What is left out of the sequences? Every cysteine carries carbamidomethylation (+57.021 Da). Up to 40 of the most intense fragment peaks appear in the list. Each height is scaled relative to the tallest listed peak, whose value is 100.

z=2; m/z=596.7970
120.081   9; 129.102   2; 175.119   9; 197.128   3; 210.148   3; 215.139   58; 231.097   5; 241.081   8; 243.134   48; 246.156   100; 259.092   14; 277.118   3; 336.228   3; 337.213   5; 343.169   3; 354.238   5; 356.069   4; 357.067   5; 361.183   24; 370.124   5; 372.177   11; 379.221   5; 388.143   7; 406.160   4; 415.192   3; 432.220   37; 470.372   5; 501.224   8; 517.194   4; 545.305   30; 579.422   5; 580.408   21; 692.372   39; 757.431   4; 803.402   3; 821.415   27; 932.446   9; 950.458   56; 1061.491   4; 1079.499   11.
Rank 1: LEEEFLAN[Deamidated]AR
Estimated confidence: secure
PTMs: deamidation on N8
Molecular formula: C52H81N13O19
Share of listed intensity explained: 85%
Organism: Homo sapiens
Precursor neutral mass: 1191.579 Da
Peak identities:
120.081   9 F immonium; 129.102   2 ?; 175.119   9 y1; 197.128   3 ?; 210.148   3 ?; 215.139   58 a2; 231.097   5 internal-EE-CO; 241.081   8 internal-EE-H2O; 243.134   48 b2; 246.156   100 y2; 259.092   14 internal-EE; 277.118   3 internal-EF; 336.228   3 ?; 337.213   5 ?; 343.169   3 ?; 354.238   5 ?; 356.069   4 ?; 357.067   5 ?; 361.183   24 y3; 370.124   5 ?; 372.177   11 b3; 379.221   5 ?; 388.143   7 ?; 406.160   4 internal-EEF; 415.192   3 y4-NH3; 432.220   37 y4; 470.372   5 ?; 501.224   8 b4; 517.194   4 ?; 545.305   30 y5; 579.422   5 ?; 580.408   21 ?; 692.372   39 y6; 757.431   4 ?; 803.402   3 y7-H2O; 821.415   27 y7; 932.446   9 y8-H2O; 950.458   56 y8; 1061.491   4 y9-H2O; 1079.499   11 y9.

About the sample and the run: Taxon: Homo sapiens. The proteins had been digested by trypsin. The experiment used HCD for fragmentation.